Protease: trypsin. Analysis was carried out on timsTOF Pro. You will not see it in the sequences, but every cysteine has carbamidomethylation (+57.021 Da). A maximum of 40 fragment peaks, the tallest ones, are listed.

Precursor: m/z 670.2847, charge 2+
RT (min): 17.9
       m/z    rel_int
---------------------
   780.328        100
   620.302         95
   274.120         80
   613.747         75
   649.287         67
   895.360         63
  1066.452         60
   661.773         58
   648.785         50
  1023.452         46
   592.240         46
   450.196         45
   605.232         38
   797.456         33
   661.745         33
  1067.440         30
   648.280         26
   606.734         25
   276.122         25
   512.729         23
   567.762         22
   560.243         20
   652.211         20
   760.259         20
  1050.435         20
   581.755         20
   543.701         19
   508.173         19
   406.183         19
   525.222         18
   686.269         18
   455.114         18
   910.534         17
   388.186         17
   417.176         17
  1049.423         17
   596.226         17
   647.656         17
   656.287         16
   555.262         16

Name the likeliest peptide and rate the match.
LCK[Carbamyl]DCGIMDGK 90%

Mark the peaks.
[(450.196, "y4"), (620.302, "y6"), (780.328, "y7"), (895.360, "y8"), (1066.452, "y9"), (613.747, "y10++"), (274.120, "b2"), (560.243, "b4"), (1049.423, "y9-NH3"), (525.222, "y9-NH3++"), (605.232, "y10-NH3++"), (760.259, "b6-NH3"), (661.773, "prec-NH3++"), (417.176, "internal GIMD"), (1050.435, "y9-NH3 13C")]

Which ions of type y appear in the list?
y4, y6, y7, y8, y9 and y10.

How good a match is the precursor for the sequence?
Compared with the calculated m/z (670.2938), the error amounts to -13.6 ppm.

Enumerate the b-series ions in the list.
b2 and b4.

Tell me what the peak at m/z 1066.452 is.
m/z 1066.452 corresponds to y9, i.e. the last 9 residues (KDCGIMDGK), charge 1+.